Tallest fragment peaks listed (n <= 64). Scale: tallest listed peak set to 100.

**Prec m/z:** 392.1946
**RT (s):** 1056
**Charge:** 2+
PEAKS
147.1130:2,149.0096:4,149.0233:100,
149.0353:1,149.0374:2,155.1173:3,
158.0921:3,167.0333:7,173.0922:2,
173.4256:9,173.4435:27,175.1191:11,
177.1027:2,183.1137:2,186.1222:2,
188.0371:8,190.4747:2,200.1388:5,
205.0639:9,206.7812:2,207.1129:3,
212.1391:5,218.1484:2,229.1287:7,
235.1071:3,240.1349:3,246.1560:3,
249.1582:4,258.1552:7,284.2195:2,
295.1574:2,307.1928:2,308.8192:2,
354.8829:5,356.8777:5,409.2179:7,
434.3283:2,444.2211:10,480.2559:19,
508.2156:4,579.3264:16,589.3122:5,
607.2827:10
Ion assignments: y1 +R (175.1191); y2 +A (246.1560); y3 +Y (409.2179); y4 +A (480.2559); y5 +V (579.3264); b2 +GM[Oxidation] (205.0639); y1-NH3 (158.0921); y2-NH3 (229.1287); b3-CH4SO (240.1349)
Match: GM[Oxidation]VAYAR
Match confidence: very strong
Modifications: oxidation on M2 | Precursor error: +0.2 ppm | Backbone bonds with an ion: 5 of 6 | Source protein: Transglutaminase-like domain-containing protein (CD630_11560, Q18B20) | Taxon: Clostridioides difficile

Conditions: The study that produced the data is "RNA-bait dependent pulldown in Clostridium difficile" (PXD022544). Sample organism: Clostridioides difficile 630. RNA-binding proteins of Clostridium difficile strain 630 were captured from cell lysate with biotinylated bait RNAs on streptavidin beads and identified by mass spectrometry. The sample: strain: 630; material: cell lysate; extract: RNA-bait pull-down eluate (streptavidin beads). The peptides result from digestion with trypsin. Tandem mass spectra were obtained on Orbitrap Fusion by means of HCD fragmentation.